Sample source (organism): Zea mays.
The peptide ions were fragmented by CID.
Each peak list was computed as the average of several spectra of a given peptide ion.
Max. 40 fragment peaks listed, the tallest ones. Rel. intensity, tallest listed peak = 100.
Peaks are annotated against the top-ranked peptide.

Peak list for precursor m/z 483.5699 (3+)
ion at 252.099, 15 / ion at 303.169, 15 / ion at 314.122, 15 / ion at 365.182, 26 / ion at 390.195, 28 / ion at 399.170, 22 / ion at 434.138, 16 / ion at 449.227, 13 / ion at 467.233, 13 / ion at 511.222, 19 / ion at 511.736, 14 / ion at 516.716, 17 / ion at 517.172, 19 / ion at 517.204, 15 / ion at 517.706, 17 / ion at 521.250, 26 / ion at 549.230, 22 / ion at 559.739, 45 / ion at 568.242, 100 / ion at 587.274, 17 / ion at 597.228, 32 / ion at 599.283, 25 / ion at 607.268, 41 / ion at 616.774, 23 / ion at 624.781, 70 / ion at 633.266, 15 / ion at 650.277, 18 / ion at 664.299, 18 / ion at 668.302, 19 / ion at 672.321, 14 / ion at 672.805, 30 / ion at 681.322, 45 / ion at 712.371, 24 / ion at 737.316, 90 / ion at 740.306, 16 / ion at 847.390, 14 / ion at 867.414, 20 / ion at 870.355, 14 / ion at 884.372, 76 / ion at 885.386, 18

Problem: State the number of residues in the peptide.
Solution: It contains 12 residues.

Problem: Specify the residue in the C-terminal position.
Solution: Arginine, R.

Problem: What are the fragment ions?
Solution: 303.169 y2; 365.182 INH internal; 390.195 y3; 399.170 NHF internal; 511.222 y8^2; 521.250 y4; 559.739 y9-17^2; 568.242 y9^2; 624.781 y10^2; 633.266 y5-17; 650.277 y5; 672.321 y11-18^2; 672.805 y11-17^2; 681.322 y11^2; 712.371 b6; 737.316 y6; 884.372 y7; 885.386 y7+i

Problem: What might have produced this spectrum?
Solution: SLINHFSEMSQR (confidence 99%)

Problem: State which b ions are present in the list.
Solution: b6.

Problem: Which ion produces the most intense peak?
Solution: The signal at m/z 568.242 corresponds to y9^2, namely the last 9 residues (NHFSEMSQR), charge 2+.

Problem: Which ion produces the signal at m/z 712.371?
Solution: Peak at m/z 712.371, assigned b6: the first 6 residues (SLINHF), charge 1+.

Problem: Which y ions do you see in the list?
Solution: y2, y3, y4, y5, y6, y7, y8, y9, y10 and y11.